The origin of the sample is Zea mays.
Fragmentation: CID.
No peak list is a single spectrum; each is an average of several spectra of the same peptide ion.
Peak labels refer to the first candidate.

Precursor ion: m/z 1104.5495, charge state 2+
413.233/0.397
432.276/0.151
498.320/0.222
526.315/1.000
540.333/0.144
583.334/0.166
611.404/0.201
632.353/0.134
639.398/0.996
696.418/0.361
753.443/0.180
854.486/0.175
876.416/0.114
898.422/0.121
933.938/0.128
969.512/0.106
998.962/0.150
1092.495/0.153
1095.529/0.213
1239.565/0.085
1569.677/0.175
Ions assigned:
- 432.276: y4
- 632.353: y6 +AE
- 876.416: y8 +ED
- 1092.495: y10 +SE
- 1239.565: y11 +F
- 1569.677: y15
- 898.422: y17 2+ +LI
- 933.938: y18 2+ +A
- 413.233: b4
- 526.315: b5 +L
- 639.398: b6 +I
- 696.418: b7 +G
- 753.443: b8 +G
- 854.486: b9 +T
- 969.512: b10 +D
- 498.320: a5
- 611.404: a6
- 1095.529: prec-H2O 2+
Sequence: VLEALIGGTDFSEEDAEATLK 99%
Modifications: none
Calculated mass: 2207.0845 Da
Residues the ladder does not order: V1-E3, S12-E13, E14-D15, A16-E17, A18-K21